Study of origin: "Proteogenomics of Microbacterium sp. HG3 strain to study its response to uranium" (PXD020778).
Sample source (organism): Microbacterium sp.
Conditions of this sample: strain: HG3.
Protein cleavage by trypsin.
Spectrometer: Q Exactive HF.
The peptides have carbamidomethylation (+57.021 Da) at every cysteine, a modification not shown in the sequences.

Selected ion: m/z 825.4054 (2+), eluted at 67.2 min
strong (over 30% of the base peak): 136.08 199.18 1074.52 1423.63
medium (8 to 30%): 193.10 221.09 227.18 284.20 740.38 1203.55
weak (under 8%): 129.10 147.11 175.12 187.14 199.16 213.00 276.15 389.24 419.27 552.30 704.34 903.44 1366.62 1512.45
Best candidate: LIGYEGNYSTYLEK
Assignment confidence: near certain
Elemental formula: C76H112N16O25; Explained intensity: 92%; Order not fixed by the main ion series: G6-N7, S9-T10
Labelled peaks: 129.10 [y1-H2O]; 136.08 [immonium Y]; 147.11 [y1]; 193.10 [int. GY-CO]; 199.18 [a2]; 221.09 [int. GY]; 227.18 [b2]; 276.15 [y2]; 284.20 [b3]; 389.24 [y3]; 552.30 [y4]; 740.38 [y6]; 903.44 [y7]; 1074.52 [y9]; 1203.55 [y10]; 1366.62 [y11]; 1423.63 [y12]